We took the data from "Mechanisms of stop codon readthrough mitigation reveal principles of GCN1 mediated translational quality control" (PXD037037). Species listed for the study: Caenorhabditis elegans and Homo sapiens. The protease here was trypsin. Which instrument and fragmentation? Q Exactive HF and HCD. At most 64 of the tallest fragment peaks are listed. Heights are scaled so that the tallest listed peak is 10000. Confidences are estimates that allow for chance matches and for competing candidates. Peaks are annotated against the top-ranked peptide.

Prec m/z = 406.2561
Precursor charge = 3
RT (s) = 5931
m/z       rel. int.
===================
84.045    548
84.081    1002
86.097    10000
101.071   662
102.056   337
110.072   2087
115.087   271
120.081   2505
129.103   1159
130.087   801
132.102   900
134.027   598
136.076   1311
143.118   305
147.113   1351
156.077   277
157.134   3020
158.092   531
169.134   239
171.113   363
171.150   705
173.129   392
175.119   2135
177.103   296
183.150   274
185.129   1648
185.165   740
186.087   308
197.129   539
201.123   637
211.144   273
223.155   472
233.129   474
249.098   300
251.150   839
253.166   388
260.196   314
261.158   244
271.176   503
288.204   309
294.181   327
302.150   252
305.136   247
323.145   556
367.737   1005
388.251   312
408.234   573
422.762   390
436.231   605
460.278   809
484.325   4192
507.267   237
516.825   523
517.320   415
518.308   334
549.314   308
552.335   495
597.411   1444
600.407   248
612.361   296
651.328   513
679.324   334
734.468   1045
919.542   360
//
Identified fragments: 175.119 = y1, 288.204 = y2, 484.325 = y4, 597.411 = y5, 734.468 = y6, 367.737 = y6++, 919.542 = y8, 460.278 = y8++, 516.825 = y9++, 552.335 = y10++, 185.129 = b2, 158.092 = y1-NH3, 271.176 = y2-NH3, 157.134 = a2, 143.118 = LG-CO internal, 169.134 = PV-CO internal, 171.113 = LG internal, 183.150 = LP-CO internal, 186.087 = GQ internal, 197.129 = PV internal, 211.144 = LP internal, 223.155 = HL-CO internal, 251.150 = HL internal, 323.145 = GQH internal, 436.231 = LGQH internal, 84.045 = Imm-Q-NH3, 86.097 = Imm-L/I, 101.071 = Imm-Q, 110.072 = Imm-H
Leading candidate: LALGQHLPVIR (0.99)
Elemental formula: C56H97N17O13
Calculated monoisotopic mass: 1215.7452 Da
Matched intensity: 65%
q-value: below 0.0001
Protein match: Multifunctional protein pyr-1 (pyr-1, Q18990)
Protein's organism: Caenorhabditis elegans
Measured neutral mass: 1215.746 Da